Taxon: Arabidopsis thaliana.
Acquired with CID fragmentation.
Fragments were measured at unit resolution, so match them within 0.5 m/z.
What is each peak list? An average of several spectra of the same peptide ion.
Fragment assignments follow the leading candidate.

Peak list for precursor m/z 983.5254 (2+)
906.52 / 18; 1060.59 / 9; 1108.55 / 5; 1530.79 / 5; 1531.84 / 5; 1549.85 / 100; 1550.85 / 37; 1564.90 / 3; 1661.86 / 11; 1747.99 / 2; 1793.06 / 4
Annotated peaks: 906.52 (y7) | 1108.55 (y9 +SD) | 1060.59 (b7) | 1530.79 (y13-H2O)
Sequence: (itraq8)-IPLTESDLQFDLDR (60%)